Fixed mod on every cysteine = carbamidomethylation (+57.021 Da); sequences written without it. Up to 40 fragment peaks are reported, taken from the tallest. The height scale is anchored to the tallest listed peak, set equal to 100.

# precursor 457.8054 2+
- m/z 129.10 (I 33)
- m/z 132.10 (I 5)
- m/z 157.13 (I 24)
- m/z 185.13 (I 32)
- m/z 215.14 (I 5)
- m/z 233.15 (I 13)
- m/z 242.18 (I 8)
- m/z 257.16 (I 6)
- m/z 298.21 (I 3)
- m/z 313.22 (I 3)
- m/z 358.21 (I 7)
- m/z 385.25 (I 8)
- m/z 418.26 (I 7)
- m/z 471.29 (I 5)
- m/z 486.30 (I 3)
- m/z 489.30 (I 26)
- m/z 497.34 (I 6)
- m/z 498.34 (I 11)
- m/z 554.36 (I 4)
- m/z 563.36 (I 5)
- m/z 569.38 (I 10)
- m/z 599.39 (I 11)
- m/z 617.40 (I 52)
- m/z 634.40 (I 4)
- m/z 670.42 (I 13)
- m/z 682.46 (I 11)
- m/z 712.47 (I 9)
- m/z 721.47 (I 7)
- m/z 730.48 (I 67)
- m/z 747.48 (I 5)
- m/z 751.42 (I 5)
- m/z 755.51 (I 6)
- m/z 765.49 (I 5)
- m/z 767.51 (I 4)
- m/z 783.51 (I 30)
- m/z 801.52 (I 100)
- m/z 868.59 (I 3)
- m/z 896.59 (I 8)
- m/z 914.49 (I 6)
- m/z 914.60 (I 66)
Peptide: IALKAGKTL
Probability: 0.99
Modifications: none; Formula: C42H79N11O11; Calculated mass: 913.5961 Da; Mass error: +0.2 ppm; Matched intensity: 81%; Bonds covered: 8 of 8; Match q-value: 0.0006
Assignments:
- 801.52: y8
- 730.48: y7
- 914.60: precursor
- 617.40: y6
- 185.13: b2
- 783.51: b8
- 489.30: y5
- 157.13: a2
- 233.15: y2
- 682.46: b7
- 599.39: y6-H2O
- 712.47: y7-H2O
- 385.25: internal KAGK
- 242.18: internal LK
- 418.26: y4
- 358.21: internal AGKT
- 257.16: internal KAG
- 497.34: b5
- 755.51: a8
- 132.10: y1
- 765.49: b8-H2O
- 471.29: y5-H2O
- 215.14: y2-H2O
- 554.36: b6
- 298.21: b3
- 313.22: internal ALK

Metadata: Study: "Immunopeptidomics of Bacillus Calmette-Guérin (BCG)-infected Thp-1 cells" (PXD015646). Experimental condition: organism: Homo sapiens infected with Mycobacterium bovis BCG; strain: THP-1; material: macrophage-like cells (PMA-differentiated); treatment: infection with BCG-GFP; extract: HLA class I-bound peptides (W6/32 immunoprecipitation); fraction: pooled even HPLC fractions. Enzyme field: none; sample not digested. The peptides were measured on Orbitrap Fusion Lumos.